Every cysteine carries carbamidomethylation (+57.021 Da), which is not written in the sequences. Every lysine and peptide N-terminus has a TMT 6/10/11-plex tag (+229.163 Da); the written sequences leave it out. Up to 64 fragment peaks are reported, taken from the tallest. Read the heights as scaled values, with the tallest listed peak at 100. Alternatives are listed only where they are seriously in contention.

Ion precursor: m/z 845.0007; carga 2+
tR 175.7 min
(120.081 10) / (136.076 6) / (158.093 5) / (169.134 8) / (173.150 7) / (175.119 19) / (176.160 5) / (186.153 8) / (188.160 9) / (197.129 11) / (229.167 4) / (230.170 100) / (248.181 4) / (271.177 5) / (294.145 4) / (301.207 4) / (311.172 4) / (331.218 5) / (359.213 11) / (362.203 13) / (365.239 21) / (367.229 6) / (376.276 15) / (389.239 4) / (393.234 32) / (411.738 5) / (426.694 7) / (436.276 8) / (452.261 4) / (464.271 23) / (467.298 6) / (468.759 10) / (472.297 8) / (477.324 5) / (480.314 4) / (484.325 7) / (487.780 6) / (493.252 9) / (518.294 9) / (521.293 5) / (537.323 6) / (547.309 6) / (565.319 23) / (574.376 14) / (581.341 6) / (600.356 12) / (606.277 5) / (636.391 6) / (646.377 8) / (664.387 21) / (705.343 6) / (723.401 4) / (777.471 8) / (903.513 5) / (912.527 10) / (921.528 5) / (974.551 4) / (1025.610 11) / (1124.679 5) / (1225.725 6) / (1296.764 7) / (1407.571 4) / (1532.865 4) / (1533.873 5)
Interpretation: YATVLGSAVNPVLR (99%)
Modified residues: only the fixed ones
Chemical formula: C74[13C]4H130N19[15N]O21
Calculated mass: 1687.9824 Da
Precursor mass error: +2.6 ppm
Explained intensity: 62%
Bond coverage: 8 of 13
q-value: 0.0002
Neutral mass: 1687.987 Da
Order not shown by the fragments: G6-S7, A8-N10, P11-L13
Interpreted peaks:
136.076,imm. Y
158.093,y1-NH3
169.134,int. PV-CO
175.119,y1
197.129,int. PV
230.170,cleaved tag
271.177,y2-NH3
311.172,int. VNP
365.239,a1
393.234,b1
436.276,a2
464.271,b2
467.298,y4-NH3
484.325,y4
537.323,a3
547.309,b3-H2O
565.319,b3
581.341,y5-NH3
636.391,a4
646.377,b4-H2O
664.387,b4
777.471,b5
903.513,b7-H2O
912.527,y9
921.528,b7
974.551,b8-H2O
1025.610,y10
1124.679,y11
1225.725,y12
1296.764,y13

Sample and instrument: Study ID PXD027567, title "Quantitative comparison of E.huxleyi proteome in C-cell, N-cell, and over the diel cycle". Sampled organism(s): Emiliania huxleyi. Proteins were proteolysed with trypsin. Note that the data were acquired on Q Exactive HF with HCD fragmentation.